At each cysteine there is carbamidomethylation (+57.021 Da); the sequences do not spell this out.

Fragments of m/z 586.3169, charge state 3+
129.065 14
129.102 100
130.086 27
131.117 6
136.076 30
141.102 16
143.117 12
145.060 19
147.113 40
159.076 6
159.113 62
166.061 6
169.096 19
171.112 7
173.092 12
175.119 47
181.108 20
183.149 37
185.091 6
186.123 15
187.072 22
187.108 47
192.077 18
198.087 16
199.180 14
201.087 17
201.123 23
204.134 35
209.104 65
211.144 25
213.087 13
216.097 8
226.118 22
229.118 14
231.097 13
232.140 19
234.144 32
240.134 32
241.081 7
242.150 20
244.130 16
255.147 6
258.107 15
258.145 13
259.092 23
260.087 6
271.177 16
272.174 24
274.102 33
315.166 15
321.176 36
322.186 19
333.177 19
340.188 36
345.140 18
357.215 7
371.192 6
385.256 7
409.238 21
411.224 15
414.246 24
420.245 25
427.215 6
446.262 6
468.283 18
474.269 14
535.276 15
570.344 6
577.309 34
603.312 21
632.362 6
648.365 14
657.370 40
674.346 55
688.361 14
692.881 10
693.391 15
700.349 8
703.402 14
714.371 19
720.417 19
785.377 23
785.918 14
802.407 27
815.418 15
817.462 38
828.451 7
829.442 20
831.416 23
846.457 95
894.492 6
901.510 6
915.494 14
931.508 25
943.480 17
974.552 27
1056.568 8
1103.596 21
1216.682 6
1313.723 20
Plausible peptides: {"VSGEAPLEKPTIDVSSK": "confident, 99%"}
PTMs: none; Molecular formula: C76H129N19O28; Calculated mass: 1755.9254 Da; Share of listed intensity explained: 40%; Backbone bonds with an ion: 15 of 16; Residues whose order the peaks leave open: P10-T11
Marked peaks:
y1-18: 129.102
y8: 846.457
a2: 159.113
b2: 187.108
y1: 147.113
y12^2+: 657.370
y3: 321.176
int PLE: 340.188
int SGE: 274.102
y2: 234.144
y1-17: 130.086
y9: 974.552
y4: 420.245
b3-18: 226.118
y10: 1103.596
y16^2+: 829.442
y12: 1313.723
b2-18: 169.096
int SGEA: 345.140
int PLEK: 468.283
b3: 244.130
y5: 535.276
int GEA: 258.107
int EAPL: 411.224
y15^2+: 785.918
y6: 648.365
y13^2+: 692.881
y8-18: 828.451
y11: 1216.682
Likely interfering peptide: AGSVEPAHHHTFGHDLVVIEGK (4+), giving b2 129.065, y2 204.134, b3 216.097, b4 315.166, y3 333.177, y4 446.262

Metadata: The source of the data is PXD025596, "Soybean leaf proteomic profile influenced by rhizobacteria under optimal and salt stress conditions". Biological source: Glycine max. Experimental condition: material: leaf; setting: growth chamber, vermiculite; time: 28 days after planting. Proteins were subjected to digestion with trypsin. The data come from Q Exactive HF.